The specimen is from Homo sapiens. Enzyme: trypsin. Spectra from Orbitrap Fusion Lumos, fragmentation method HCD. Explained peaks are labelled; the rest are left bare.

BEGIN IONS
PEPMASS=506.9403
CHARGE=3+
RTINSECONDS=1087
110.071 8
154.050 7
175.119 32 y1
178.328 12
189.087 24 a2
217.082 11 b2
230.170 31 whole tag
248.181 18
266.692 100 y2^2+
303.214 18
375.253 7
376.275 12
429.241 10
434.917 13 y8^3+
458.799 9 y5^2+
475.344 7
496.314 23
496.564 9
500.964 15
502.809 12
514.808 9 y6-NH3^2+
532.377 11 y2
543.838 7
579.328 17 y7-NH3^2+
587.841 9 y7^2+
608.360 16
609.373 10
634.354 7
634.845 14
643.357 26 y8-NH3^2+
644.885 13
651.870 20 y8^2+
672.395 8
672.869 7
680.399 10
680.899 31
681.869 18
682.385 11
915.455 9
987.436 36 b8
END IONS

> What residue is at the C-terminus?
Arginine, written R.

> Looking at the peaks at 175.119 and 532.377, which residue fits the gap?
The gap comes to 357.258. The residue that fits is lysine (K) with a TMT 6/10/11-plex tag, residue mass 357.258.

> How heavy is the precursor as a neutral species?
The value is 1517.799 Da, the product of (m/z − 1.00728) and 3.

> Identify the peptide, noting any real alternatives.
1. SEQEELRDK(tmt)R: confident, 98%